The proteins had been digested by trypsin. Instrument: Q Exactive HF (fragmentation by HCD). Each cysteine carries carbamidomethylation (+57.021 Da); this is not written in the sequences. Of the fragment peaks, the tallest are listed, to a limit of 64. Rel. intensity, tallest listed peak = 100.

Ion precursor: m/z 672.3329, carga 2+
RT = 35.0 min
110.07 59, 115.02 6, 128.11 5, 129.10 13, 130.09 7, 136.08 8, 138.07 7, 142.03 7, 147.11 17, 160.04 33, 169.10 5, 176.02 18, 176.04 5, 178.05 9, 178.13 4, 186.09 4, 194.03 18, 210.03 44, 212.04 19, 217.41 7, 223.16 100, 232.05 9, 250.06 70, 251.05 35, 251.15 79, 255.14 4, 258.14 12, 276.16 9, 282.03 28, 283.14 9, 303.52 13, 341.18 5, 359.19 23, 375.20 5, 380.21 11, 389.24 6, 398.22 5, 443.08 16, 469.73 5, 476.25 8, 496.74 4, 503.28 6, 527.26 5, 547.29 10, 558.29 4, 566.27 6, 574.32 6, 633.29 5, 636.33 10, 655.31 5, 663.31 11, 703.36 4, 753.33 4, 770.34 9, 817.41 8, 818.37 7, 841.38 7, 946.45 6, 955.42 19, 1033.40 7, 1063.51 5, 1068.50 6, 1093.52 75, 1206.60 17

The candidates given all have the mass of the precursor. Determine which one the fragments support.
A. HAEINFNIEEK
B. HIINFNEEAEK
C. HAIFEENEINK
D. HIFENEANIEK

HIFENEANIEK, labeled D.

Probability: 99%
Assignments: 223.16 (a2), 251.15 (b2), 1093.52 (y9), 110.07 (imm H), 955.42 (b8), 1206.60 (y10), 147.11 (y1), 129.10 (y1-H2O), 258.14 (y2-H2O), 380.21 (b3-H2O), 276.16 (y2), 770.34 (b6), 817.41 (y7), 841.38 (b7), 130.09 (y1-NH3), 574.32 (y5), 946.45 (y8), 389.24 (y3), 1068.50 (b9), 503.28 (y4), 398.22 (b3), 527.26 (b4), 703.36 (y6), 186.09 (internal AN), 753.33 (b6-NH3)